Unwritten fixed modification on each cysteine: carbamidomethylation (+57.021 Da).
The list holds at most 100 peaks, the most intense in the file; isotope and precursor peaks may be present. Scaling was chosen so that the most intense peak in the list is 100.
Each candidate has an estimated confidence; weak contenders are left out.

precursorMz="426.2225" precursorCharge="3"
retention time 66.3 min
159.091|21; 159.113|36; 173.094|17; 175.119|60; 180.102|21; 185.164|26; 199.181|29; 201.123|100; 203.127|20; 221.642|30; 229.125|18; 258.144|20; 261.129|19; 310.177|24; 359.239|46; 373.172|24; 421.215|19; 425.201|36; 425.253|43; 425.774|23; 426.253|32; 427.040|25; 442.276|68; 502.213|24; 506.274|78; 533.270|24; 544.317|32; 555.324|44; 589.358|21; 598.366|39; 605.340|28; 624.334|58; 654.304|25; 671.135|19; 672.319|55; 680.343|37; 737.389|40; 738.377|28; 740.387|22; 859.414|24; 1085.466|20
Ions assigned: 175.119 -> y1; 258.144 -> b2; 359.239 -> y3; 373.172 -> b3; 442.276 -> y4-CH4SO; 502.213 -> b4; 506.274 -> y4; 598.366 -> y6-CH4SO; 605.340 -> y5; 654.304 -> b6-H2O; 672.319 -> b6
Sequence: KEDEIGVM[+15.9949]ALR, probability 99%
PTMs: oxidation on M8
Chemical formula: C53H93N15O19S
Precursor mass error: -2.8 ppm
Intensity explained: 34%
Bond coverage: 7 of 10
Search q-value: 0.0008
Source protein: 4-hydroxy-tetrahydrodipicolinate reductase (dapB, O67061)
Precursor neutral mass: 1275.646 Da
Residues whose order the peaks leave open: K1-E2, I5-G6, A9-L10

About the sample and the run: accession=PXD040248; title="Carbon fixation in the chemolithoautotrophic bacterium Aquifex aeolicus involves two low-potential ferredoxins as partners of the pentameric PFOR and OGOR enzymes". Taxonomy: Aquifex aeolicus. Sample conditions: strain: VF5; material: cells; medium: SME mineral medium with H2/CO2 and thiosulfate; time: late exponential phase; extract: soluble fraction. The proteins underwent trypsin digestion. Spectra from Q Exactive, fragmentation method HCD.